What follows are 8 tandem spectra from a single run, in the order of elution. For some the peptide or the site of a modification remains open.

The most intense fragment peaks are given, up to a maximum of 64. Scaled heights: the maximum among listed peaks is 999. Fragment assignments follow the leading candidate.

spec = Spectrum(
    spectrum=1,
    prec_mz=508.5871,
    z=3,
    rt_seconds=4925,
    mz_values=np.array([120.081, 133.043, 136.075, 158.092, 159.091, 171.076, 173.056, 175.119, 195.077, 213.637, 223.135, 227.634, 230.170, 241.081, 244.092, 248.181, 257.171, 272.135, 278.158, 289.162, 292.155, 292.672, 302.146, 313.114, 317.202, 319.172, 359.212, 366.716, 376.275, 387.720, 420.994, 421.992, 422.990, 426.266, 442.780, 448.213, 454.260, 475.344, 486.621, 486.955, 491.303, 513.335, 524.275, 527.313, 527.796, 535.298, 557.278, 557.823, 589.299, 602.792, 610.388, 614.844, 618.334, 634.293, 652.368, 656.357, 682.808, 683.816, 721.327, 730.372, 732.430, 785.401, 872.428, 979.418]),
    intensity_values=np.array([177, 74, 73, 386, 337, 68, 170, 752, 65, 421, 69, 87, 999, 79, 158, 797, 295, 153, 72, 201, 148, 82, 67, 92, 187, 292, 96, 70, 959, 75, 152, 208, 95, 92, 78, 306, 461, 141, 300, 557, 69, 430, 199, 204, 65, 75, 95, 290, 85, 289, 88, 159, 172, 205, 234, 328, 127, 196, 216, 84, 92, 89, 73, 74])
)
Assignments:
| m/z | ion |
|---|---|
| 230.170 | cleaved tag |
| 175.119 | y1 |
| 158.092 | y1-17 |
| 159.091 | immonium W |
| 656.357 | b4-17 |
| 448.213 | y4 |
| 319.172 | y3 |
| 602.792 | b8^2 |
| 721.327 | y6 |
| 634.293 | y5 |
| 527.313 | b3-17 |
| 785.401 | b5-17 |
| 979.418 | y8 |
| 872.428 | b6-17 |
| 302.146 | y3-17 |
Peptide call: (+229.16)-ASREESWESGR as its M+1 isotope
Reliability: 0.99
Calculated monoisotopic mass: 1521.7375 Da

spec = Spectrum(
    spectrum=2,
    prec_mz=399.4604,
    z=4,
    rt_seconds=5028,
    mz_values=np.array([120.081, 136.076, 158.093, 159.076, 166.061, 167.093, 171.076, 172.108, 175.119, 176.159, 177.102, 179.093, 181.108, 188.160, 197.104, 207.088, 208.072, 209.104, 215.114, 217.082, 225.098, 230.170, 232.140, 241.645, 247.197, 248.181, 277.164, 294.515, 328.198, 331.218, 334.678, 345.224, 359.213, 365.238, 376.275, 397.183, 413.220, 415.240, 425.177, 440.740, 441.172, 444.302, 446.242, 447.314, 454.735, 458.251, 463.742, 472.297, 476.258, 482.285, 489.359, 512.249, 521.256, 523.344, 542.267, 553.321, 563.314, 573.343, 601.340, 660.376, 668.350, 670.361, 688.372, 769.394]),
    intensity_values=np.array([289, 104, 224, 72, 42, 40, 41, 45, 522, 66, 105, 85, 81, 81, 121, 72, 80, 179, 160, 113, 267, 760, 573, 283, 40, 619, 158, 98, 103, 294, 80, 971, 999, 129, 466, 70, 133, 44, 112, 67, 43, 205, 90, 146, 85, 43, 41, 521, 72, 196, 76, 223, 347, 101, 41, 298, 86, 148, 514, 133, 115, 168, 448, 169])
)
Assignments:
| m/z | ion |
|---|---|
| 359.213 | b1 |
| 345.224 | y3 |
| 230.170 | cleaved tag |
| 232.140 | y2 |
| 175.119 | y1 |
| 472.297 | b2 |
| 601.340 | b3 |
| 688.372 | b4 |
| 521.256 | b7^2 |
| 553.321 | y5 |
| 331.218 | a1 |
| 241.645 | y4^2 |
| 225.098 | internal SH |
| 158.093 | y1-17 |
| 512.249 | b7-18^2 |
| 444.302 | a2 |
| 482.285 | y4 |
| 209.104 | internal AH |
| 769.394 | y7 |
| 670.361 | b4-18 |
| 215.114 | y2-17 |
| 277.164 | y5^2 |
| 573.343 | a3 |
| 413.220 | b5^2 |
| 660.376 | a4 |
| 197.104 | internal SH-28 |
| 668.350 | y6 |
| 217.082 | internal ES |
| 425.177 | internal HTDA |
| 328.198 | y3-17 |
| 454.735 | b6-18^2 |
| 181.108 | internal AH-28 |
| 334.678 | y6^2 |
| 207.088 | internal SH-18 |
| 441.172 | internal SHTD |
| 463.742 | b6^2 |
Peptide call: (+229.16)-ELESHTDAHLGR as its M+1 isotope
Reliability: 0.99
Calculated monoisotopic mass: 1592.8110 Da

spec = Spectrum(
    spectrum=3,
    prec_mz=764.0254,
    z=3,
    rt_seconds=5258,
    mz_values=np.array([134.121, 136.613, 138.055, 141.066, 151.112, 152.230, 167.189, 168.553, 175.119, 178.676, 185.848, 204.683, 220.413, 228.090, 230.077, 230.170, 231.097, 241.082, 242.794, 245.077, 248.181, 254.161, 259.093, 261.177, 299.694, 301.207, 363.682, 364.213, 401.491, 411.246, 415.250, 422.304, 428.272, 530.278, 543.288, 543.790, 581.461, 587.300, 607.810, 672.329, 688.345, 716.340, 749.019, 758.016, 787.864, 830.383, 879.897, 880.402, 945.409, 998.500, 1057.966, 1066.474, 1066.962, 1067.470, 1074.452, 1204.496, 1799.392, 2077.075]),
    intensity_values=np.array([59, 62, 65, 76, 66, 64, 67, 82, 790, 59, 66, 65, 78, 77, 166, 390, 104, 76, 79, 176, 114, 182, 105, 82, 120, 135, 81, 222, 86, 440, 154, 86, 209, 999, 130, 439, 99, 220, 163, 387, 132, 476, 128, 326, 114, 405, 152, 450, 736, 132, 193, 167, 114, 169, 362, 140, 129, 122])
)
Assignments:
| m/z | ion |
|---|---|
| 530.278 | b3 |
| 175.119 | y1 |
| 945.409 | b8 |
| 716.340 | b5 |
| 880.402 | y17^2 13C |
| 411.246 | y3-17 |
| 543.790 | y10^2 13C |
| 830.383 | b7 |
| 230.170 | cleaved tag |
| 672.329 | y12^2 |
| 1074.452 | b9 |
| 364.213 | y6^2 |
| 587.300 | b4 |
| 428.272 | y3 |
| 254.161 | internal PR |
| 245.077 | internal DE |
| 230.077 | internal ND |
| 607.810 | y11^2 |
| 415.250 | b2 |
| 879.897 | y17^2 |
| 301.207 | b1 |
| 688.345 | a5 |
| 543.288 | y10^2 |
| 299.694 | y5^2 |
| 259.093 | internal EE |
| 231.097 | internal TE |
| 241.082 | internal EE-18 |
Peptide call: (+229.16)-ANDGEGGDEEAGTEEAVPRR as its M+2 isotope
Reliability: 0.99
Calculated monoisotopic mass: 2287.0516 Da

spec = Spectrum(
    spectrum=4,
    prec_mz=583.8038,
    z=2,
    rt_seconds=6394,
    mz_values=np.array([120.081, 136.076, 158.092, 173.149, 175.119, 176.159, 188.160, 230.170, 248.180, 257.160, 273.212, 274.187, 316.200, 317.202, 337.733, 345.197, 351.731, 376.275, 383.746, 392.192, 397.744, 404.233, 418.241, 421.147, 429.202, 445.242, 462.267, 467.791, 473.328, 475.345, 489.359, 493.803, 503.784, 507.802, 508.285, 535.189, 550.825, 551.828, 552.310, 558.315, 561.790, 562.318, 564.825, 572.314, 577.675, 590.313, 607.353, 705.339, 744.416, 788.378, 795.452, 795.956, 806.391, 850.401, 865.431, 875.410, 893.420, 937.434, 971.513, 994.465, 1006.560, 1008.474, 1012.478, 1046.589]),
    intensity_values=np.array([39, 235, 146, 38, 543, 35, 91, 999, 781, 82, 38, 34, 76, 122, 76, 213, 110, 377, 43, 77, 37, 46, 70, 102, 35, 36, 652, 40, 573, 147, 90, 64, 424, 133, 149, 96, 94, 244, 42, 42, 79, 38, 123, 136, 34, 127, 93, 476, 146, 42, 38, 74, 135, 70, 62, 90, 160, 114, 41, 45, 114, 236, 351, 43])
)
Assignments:
| m/z | ion |
|---|---|
| 230.170 | cleaved tag |
| 462.267 | y4 |
| 175.119 | y1 |
| 705.339 | b4 |
| 893.420 | b6 |
| 158.092 | y1-17 |
| 806.391 | b5 |
| 590.313 | b3 |
| 317.202 | b1 |
| 875.410 | b6-18 |
| 257.160 | y2-17 |
| 850.401 | y7 |
| 865.431 | a6 |
| 404.233 | b2 |
| 788.378 | b5-18 |
| 562.318 | a3 |
| 445.242 | y4-17 |
| 274.187 | y2 |
Peptide call: (+229.16)-SSWDTSVR
Reliability: 0.99
Calculated monoisotopic mass: 1165.5930 Da
Precursor mass error: +0.0 ppm

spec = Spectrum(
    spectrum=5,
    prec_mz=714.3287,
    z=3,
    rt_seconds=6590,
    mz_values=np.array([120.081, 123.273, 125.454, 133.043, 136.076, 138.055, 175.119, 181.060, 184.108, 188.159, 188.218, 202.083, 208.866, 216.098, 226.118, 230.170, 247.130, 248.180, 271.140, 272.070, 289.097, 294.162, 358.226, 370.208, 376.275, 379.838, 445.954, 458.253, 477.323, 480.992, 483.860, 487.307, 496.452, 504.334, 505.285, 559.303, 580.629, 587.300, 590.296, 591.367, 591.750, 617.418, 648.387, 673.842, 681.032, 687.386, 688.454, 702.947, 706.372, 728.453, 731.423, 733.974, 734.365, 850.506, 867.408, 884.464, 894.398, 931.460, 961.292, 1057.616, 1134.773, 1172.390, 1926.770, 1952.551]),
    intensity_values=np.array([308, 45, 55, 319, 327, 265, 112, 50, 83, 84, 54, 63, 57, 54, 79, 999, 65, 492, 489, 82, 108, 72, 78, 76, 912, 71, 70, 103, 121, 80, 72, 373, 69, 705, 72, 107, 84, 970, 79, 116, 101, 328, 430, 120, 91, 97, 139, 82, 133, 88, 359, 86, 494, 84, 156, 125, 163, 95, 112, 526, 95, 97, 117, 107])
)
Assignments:
| m/z | ion |
|---|---|
| 230.170 | cleaved tag |
| 587.300 | b4 |
| 376.275 | y1 |
| 504.334 | y2 |
| 734.365 | b5 |
| 648.387 | y4 |
| 487.307 | y2-17 |
| 731.423 | y5-64 |
| 136.076 | immonium Y |
| 133.043 | immonium C(cam) |
| 120.081 | immonium F |
| 894.398 | b6 |
| 706.372 | a5 |
| 591.367 | y3 |
| 559.303 | a4 |
| 458.253 | b3 |
Peptide call: (+229.16)-GNGEFC(+57.02)QC(+57.02)YM(+15.99)GSQK(+229.16) as its M+1 isotope
Reliability: 0.99
Calculated monoisotopic mass: 2138.9589 Da

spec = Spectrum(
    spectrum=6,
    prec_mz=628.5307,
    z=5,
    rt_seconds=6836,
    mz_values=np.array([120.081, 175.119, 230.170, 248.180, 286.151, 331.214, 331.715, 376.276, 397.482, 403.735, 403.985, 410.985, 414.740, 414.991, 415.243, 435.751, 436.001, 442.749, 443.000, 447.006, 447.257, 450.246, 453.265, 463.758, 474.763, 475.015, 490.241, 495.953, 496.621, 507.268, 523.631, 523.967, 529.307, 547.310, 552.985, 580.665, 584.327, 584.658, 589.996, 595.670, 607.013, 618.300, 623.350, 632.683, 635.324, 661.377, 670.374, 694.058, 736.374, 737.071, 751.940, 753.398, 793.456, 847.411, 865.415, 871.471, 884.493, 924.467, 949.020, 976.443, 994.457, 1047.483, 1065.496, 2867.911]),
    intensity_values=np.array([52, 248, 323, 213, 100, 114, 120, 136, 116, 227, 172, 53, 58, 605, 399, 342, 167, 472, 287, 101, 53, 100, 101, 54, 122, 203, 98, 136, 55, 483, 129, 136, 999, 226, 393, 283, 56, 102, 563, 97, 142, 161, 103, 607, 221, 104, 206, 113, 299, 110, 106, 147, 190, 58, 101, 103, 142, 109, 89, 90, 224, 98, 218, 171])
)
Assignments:
| m/z | ion |
|---|---|
| 507.268 | y4 |
| 230.170 | cleaved tag |
| 736.374 | y6 |
| 175.119 | y1 |
| 994.457 | y8 |
| 635.324 | y5 |
| 1065.496 | y9 |
| 618.300 | y5-17 |
| 495.953 | b8^3 |
| 453.265 | b7^3 |
| 865.415 | y7 |
| 450.246 | y3 |
| 286.151 | y2-17 |
| 1047.483 | y9-18 |
| 490.241 | y4-17 |
| 976.443 | y8-18 |
| 847.411 | y7-18 |
| 120.081 | immonium F |
Peptide call: (+229.16)-RLQEDK(+229.16)EQM(+15.99)AQQLAEETQGFQR as its M+1 isotope
Reliability: 0.90
Calculated monoisotopic mass: 3136.5977 Da

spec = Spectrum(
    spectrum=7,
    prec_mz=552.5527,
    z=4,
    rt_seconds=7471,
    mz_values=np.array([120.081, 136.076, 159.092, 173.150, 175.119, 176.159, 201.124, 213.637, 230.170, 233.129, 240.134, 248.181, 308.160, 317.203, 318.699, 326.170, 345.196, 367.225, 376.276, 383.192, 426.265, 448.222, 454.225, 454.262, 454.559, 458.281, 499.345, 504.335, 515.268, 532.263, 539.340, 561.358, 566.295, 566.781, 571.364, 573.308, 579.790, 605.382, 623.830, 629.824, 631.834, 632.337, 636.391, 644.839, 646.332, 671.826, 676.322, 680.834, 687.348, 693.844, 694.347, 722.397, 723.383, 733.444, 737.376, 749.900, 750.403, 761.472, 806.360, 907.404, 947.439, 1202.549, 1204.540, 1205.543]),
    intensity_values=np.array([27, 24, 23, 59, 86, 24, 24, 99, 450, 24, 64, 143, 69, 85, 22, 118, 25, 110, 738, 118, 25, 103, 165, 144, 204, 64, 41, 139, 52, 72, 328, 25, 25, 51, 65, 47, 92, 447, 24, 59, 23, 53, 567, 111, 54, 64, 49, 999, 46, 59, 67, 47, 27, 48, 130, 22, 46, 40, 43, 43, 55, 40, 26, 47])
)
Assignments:
| m/z | ion |
|---|---|
| 680.834 | b9^2 |
| 376.276 | y1 |
| 636.391 | y3 |
| 230.170 | cleaved tag |
| 539.340 | y2 |
| 454.559 | b9^3 13C |
| 454.225 | b9^3 |
| 454.262 | b2 |
| 737.376 | b10^2 |
| 326.170 | internal DLP |
| 367.225 | y4^2 |
| 317.203 | b1 |
| 671.826 | b9-18^2 |
| 566.781 | b7^2 |
| 733.444 | y4 |
| 120.081 | immonium F |
| 426.265 | a2 |
| 136.076 | immonium Y |
| 318.699 | y3^2 |
Peptide call: (+229.16)-SHTC(+57.02)FNRLDLPPYK(+229.16) as its M+1 isotope
Reliability: 0.99
Calculated monoisotopic mass: 2205.1770 Da

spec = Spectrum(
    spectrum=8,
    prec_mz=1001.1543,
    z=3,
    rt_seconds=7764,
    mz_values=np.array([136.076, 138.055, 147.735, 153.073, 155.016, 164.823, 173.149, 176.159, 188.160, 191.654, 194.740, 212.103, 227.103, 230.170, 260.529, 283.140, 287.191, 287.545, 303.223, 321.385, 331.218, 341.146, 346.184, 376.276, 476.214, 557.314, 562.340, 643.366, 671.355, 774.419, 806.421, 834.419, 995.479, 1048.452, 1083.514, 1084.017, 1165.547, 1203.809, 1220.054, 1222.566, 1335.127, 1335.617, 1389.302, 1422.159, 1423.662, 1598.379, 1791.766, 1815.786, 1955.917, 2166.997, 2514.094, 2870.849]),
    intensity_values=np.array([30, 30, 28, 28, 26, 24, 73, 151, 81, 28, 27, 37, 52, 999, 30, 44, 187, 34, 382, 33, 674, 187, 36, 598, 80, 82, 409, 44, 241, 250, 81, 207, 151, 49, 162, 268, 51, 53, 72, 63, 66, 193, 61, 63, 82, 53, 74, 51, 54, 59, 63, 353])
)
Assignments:
| m/z | ion |
|---|---|
| 230.170 | cleaved tag |
| 331.218 | b1 |
| 376.276 | y1 |
| 562.340 | y3 |
| 303.223 | a1 |
| 1084.017 | y17^2 |
| 774.419 | y5 |
| 671.355 | b4 |
| 834.419 | b5 |
| 1335.617 | y21^2 |
| 341.146 | internal PEN |
| 557.314 | b3 |
| 806.421 | a5 |
| 1220.054 | b19^2 |
| 1222.566 | y19^2 |
| 2166.997 | y17 |
| 227.103 | internal PE |
| 1165.547 | y18^2 |
| 643.366 | a4 |
| 283.140 | internal PNA |
| 212.103 | internal PN |
| 136.076 | immonium Y |
Peptide call: (+229.16)-TPENYPNAGLTMNYC(+57.02)RN(+0.98)PDADK(+229.16) as its M+1 isotope
Reliability: 0.55
Lower-ranked matches: (+229.16)-TPENYPNAGLTMN(+0.98)YC(+57.02)RNPDADK(+229.16) as its M+1 isotope (confidence 0.20); (+229.16)-TPENYPN(+0.98)AGLTMNYC(+57.02)RNPDADK(+229.16) as its M+1 isotope (confidence 0.10); (+229.16)-TPENYPNAGLTMNYC(+57.02)RNPDADK(+229.16) as its M+2 isotope (confidence 0.05)
A deamidated peptide is hard to tell from a heavier isotope of the unmodified one.

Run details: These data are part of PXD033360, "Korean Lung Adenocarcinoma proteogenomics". The biological source of the sample is Homo sapiens. Experimental condition: material: lung tissue; clinical group: never-smoker lung adenocarcinoma without EGFR or ALK alteration; extract: tryptic peptides, high-pH reversed-phase fraction, global proteome; fraction: 9. Proteolytic enzyme: trypsin. The instrument in this experiment was Q Exactive; ions were fragmented by HCD.